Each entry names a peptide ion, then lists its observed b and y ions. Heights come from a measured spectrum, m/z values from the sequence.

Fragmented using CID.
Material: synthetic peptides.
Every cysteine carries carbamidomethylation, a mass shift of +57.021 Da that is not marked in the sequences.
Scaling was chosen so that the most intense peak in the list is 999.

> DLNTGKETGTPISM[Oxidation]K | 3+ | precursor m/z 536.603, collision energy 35
[191.0938 1] = y3++
[229.1183 336] = b2
[294.1482 16] = y2
[296.1622 806] = y5++
[315.1663 22] = b6++
[343.1612 97] = b3
[346.6860 102] = y6++
[375.1967 39] = y7++
[379.6876 27] = b7++
[381.1802 130] = y3
[430.2114 109] = b8++
[444.2089 190] = b4
[458.7222 54] = b9++
[490.2419 21] = y9++
[494.2643 165] = y4
[501.2303 637] = b5
[509.2460 812] = b10++
[554.2894 17] = y10++
[557.7724 120] = b11++
[582.8001 203] = y11++
[591.3171 985] = y5
[614.3144 79] = b12++
[629.3253 49] = b6
[633.3239 220] = y12++
[690.3454 999] = y13++
[692.3647 82] = y6
[731.3481 349] = b14++
[746.8875 25] = y14++
[749.3862 68] = y7
[758.3679 129] = b7
[850.4339 6] = y8
[859.4156 80] = b8
[916.4371 53] = b9
[1017.4847 302] = b10
[1314.6536 1] = b13

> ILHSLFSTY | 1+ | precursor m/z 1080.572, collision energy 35
[364.2343 82] = b3
[370.1609 3] = y3
[451.2664 104] = b4
[517.2293 7] = y4
[564.3504 318] = b5
[630.3134 12] = y5
[711.4188 999] = b6
[717.3454 28] = y6
[798.4509 386] = b7
[854.4043 440] = y7
[899.4985 597] = b8
[967.4883 24] = y8

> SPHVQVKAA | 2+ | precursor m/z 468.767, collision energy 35
[161.0921 16] = y2
[185.0921 5] = b2
[194.6314 1] = y4++
[211.1133 1] = b4++
[289.1870 12] = y3
[308.1949 1] = y6++
[322.1510 8] = b3
[324.6768 1] = b6++
[376.7243 999] = y7++
[388.2554 18] = y4
[388.7243 18] = b7++
[421.2194 11] = b4
[424.2429 89] = b8++
[425.2507 9] = y8++
[516.3140 22] = y5
[549.2780 5] = b5
[615.3824 18] = y6
[648.3464 31] = b6
[752.4413 12] = y7
[776.4413 22] = b7
[847.4785 1] = b8
[849.4941 1] = y8